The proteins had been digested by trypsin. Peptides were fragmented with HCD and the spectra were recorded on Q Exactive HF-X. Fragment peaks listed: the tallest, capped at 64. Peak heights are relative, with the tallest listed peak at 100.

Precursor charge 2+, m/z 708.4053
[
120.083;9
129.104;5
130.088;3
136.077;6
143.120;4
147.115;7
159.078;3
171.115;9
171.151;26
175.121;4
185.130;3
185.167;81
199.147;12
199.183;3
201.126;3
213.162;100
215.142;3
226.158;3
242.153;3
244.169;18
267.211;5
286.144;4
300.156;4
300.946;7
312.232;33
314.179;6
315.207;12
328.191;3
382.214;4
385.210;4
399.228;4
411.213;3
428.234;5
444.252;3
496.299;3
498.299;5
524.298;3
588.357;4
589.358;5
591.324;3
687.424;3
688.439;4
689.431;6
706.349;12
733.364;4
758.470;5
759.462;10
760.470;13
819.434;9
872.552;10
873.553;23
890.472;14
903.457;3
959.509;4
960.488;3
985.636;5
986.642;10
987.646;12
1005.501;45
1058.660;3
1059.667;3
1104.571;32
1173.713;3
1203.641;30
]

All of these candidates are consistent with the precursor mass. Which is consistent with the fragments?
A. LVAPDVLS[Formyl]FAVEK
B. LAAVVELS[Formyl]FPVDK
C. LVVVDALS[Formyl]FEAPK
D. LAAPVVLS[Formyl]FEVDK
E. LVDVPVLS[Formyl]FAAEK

Option: C; peptide: LVVVDALS[Formyl]FEAPK. Matches (b and y ions) = 3 for A, 2 for B, 13 for C, 2 for D and 5 for E.

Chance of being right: 90%
Matched peaks: 120.083: imm F, 129.104: y1-H2O, 130.088: y1-NH3, 147.115: y1, 171.151: internal VV-CO, 185.130: internal AL, 185.167: a2, 199.147: internal VV, 213.162: b2, 226.158: y2-H2O, 244.169: y2, 286.144: internal VDA, 312.232: b3, 315.207: y3, 385.210: internal VVDA, 399.228: internal VDAL, 444.252: y4, 591.324: y5, 706.349: y6, 819.434: y7, 890.472: y8, 1005.501: y9, 1104.571: y10, 1203.641: y11